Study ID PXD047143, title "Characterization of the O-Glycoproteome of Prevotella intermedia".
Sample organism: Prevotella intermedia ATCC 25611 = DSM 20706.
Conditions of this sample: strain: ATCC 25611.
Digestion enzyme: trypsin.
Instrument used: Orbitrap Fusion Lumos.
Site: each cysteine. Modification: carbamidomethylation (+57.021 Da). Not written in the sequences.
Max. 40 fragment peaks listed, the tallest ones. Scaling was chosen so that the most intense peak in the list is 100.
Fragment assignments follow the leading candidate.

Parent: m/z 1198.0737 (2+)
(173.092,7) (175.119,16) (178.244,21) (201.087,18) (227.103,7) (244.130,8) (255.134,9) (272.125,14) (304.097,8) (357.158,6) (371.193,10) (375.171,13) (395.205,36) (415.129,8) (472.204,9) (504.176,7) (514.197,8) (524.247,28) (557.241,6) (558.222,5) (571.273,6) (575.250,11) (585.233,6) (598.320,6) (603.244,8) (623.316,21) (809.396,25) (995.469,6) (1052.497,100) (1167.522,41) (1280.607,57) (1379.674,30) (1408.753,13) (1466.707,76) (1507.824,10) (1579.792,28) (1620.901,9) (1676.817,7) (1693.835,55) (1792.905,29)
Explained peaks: y1 175.12 | y3 395.21 | y4 524.25 | y5 623.32 | y6 809.40 | y7 995.47 | y8 1052.50 | y9 1167.52 | y10 1280.61 | y11 1379.67 | y12 1466.71 | y13 1579.79 | y14 1693.84 | y15 1792.91 | b2 201.09 | b5 504.18 | b6 603.24 | y14-NH3 1676.82 | b6-H2O 585.23 | a2 173.09 | a6 575.25 | int. N(+0.98)GV 272.13 | int. MN(+0.98)G 304.10 | int. N(+0.98)GVV 371.19
Peptide call: AEMN(+0.98)GVVNLSVLDGWWVEGYR 95%
PTMs: deamidation on N4
Elemental formula: C108H159N27O33S
Calculated mass: 2394.1314 Da
Mass error: +0.6 ppm
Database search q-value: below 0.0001
Precursor neutral mass: 2394.133 Da
Order not fixed by the main ion series: A1-E2, M3-G5, G19-Y20